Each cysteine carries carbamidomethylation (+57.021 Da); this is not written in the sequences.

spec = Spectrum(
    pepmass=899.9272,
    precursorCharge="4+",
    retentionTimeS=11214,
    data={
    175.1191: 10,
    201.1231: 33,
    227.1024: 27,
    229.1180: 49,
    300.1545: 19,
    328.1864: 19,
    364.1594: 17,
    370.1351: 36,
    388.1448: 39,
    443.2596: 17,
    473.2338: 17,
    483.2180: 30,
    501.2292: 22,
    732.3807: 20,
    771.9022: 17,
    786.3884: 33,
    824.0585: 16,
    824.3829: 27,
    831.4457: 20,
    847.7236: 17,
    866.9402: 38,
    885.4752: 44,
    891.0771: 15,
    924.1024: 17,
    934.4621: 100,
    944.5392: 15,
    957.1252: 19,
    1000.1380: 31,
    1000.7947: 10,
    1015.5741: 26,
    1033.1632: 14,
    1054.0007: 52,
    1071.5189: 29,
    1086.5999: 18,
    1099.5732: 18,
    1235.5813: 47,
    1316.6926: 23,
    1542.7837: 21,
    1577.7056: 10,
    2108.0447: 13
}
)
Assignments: y1 = 175.1191; y8 = 934.4621; y9 = 1071.5189; y13 = 1577.7056; y17^2 = 1054.0007; y20^2 = 1235.5813; y20^3 = 824.0585; y21^3 = 847.7236; b5 = 388.1448; b6 = 501.2292; b5-18 = 370.1351; b6-18 = 483.2180; a6 = 473.2338; internal VEA = 300.1545; internal VEV = 328.1864; internal PEH = 364.1594
Possible sequences:
1. SGDGALVEVVEAPEHPWFVACQFHPEFTSTPR (0.90)
Modified residues: only the fixed ones
Calculated monoisotopic mass: 3595.6831 Da
Mass error: -0.9 ppm
Explained intensity: 46%
Cleavages seen: 9 of 31
Protein: CTP synthase (pyrG, Q9HXZ4)
Residues: 491-522
Species: Pseudomonas aeruginosa
Precursor neutral mass: 3595.680 Da

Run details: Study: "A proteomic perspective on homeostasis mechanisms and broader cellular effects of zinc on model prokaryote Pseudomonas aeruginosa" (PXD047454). Taxonomy: Pseudomonas aeruginosa PAO1. Experimental condition: material: cells; medium: M9 minimal medium; time: 16 h (mid-log phase). Digestion of the proteins employed trypsin. Run on Q Exactive.